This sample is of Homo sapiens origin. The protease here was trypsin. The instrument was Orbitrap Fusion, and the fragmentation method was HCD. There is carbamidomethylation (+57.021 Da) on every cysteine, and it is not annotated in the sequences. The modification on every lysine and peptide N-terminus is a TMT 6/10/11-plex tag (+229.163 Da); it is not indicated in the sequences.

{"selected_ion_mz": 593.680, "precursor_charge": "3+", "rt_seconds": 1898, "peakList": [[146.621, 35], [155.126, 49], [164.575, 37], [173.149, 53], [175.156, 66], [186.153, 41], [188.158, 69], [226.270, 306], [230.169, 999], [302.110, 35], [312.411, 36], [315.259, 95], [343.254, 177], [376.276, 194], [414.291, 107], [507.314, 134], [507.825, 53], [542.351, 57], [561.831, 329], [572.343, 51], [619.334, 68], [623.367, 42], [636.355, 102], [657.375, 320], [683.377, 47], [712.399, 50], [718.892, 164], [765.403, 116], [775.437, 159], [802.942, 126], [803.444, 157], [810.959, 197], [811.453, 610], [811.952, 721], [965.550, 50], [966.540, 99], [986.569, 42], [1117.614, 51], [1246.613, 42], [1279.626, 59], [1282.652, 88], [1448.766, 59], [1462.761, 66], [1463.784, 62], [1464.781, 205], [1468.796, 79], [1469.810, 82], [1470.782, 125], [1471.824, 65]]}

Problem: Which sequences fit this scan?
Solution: LAQDKEEMK
Match probability: 99%

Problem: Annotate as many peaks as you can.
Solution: tag ion (230.17), y5²⁺ (561.83), b4 (657.38), y1 (376.28), b1 (343.25), y8²⁺ (718.89), y2 (507.31), y4 (765.40), b2 (414.29), y3 (636.36), a1 (315.26), y3-NH3 (619.33), b3 (542.35), b5²⁺ (507.83), b6²⁺ (572.34), y7²⁺ (683.38)

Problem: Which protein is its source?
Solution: Golgin subfamily A member 2 (GOLGA2, Q08379), residues 871 to 879.

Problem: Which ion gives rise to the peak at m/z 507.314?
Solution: The ion y2 accounts for m/z 507.314: the last 2 residues (MK), charge 1+.

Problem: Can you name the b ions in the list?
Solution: b1, b2, b3, b4, b5 and b6.